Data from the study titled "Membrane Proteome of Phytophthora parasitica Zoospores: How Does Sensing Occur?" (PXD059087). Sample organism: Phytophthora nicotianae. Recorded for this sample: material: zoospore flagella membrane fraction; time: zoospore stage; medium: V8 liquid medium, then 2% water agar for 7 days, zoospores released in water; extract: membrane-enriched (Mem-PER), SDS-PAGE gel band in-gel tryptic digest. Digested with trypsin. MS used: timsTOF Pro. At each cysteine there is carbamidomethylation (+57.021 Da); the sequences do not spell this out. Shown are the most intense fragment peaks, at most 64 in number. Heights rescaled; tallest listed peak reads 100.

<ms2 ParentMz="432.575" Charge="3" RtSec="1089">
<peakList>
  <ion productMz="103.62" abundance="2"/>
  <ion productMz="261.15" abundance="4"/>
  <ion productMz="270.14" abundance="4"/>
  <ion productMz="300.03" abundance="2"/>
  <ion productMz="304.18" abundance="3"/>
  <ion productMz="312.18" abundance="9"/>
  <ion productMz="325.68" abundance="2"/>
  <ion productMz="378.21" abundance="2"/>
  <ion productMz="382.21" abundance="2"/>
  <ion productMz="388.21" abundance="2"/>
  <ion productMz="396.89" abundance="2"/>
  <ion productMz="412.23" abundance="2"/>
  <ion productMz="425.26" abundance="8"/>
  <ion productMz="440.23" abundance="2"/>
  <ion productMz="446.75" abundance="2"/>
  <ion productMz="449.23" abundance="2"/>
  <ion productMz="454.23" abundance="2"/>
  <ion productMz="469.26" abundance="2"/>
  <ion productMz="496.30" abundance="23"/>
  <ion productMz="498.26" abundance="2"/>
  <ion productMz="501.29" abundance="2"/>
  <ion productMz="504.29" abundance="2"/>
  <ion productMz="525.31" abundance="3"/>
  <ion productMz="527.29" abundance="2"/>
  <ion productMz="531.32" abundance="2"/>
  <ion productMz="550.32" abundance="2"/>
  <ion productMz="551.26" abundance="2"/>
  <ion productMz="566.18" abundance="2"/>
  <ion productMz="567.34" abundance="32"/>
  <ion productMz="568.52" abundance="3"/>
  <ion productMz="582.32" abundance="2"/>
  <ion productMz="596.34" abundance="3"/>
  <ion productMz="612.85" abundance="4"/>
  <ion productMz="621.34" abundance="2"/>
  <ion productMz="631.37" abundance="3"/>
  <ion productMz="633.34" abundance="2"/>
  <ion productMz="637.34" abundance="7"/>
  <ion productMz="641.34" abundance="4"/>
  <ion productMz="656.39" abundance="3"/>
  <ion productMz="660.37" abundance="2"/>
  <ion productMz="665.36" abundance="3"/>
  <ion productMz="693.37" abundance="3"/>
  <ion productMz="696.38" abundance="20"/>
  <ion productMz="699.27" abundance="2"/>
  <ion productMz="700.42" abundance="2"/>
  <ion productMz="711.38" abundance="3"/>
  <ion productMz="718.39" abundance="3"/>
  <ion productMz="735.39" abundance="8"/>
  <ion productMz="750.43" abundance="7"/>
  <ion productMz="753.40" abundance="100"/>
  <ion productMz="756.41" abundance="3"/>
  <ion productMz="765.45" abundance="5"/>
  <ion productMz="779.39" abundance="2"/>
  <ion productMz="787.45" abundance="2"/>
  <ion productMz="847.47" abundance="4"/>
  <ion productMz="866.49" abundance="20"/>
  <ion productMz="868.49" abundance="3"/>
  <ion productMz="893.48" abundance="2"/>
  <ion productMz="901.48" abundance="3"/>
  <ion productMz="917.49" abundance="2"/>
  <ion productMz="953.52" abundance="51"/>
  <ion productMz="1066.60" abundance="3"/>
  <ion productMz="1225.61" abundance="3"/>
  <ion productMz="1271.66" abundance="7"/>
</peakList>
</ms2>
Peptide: AASLSIGEAAIHR
Match probability: 99%
Chemical formula: C55H94N18O18
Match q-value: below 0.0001
Measured neutral mass: 1294.703 Da
Assignments:
312.18: y2
425.26: y3
496.30: y4
525.31: b6-H2O
550.32: y5-NH3
567.34: y5
582.32: b7-H2O
696.38: y6
711.38: b8-H2O
735.39: y7-H2O
753.40: y7
866.49: y8
953.52: y9
1066.60: y10